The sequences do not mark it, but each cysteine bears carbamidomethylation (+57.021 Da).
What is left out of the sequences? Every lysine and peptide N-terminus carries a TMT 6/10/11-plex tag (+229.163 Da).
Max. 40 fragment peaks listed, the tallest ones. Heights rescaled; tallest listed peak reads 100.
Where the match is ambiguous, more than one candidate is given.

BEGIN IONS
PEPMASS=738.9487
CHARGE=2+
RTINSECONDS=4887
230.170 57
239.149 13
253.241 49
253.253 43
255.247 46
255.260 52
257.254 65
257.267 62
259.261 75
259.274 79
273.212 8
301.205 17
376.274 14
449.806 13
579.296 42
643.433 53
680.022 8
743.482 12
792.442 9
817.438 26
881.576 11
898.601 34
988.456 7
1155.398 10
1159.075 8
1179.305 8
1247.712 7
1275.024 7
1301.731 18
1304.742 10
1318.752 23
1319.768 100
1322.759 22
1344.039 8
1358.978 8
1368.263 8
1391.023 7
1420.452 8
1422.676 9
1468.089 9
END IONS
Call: AYDVRPAVK
ID confidence: 95%
Modifications: only the fixed ones
Cleavages seen: 4 of 8
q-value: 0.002
From protein: NAD(P) transhydrogenase, mitochondrial (MGAL_10B079845, A0A8B6HSX3)
Position in protein: 244-252
Annotated peaks: 230.170 [whole tag], 273.212 [a1], 301.205 [b1], 376.274 [y1], 449.806 [y6++], 579.296 [b3], 643.433 [y4], 817.438 [b5-NH3], 881.576 [y6-NH3], 898.601 [y6]

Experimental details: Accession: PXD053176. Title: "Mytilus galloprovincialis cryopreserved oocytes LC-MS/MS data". Sample species: Mytilus galloprovincialis. The study tests how two cryoprotectants, dimethyl sulfoxide and ethylene glycol, affect Mediterranean mussel oocytes, either alone with flash freezing or followed by monitored slow freezing, against seawater controls. Oocytes from four females were split into five treatments. The 20 samples were TMT-labelled and pooled, so each run holds a mix of conditions. The sample: material: oocytes; multiplexed conditions: seawater control, DMSO 1.5 M, ethylene glycol 1.5 M, each cryoprotectant with flash freezing or monitored slow freezing; fraction: 5. Digestion protease: trypsin. The peptides were measured on LTQ Orbitrap Elite.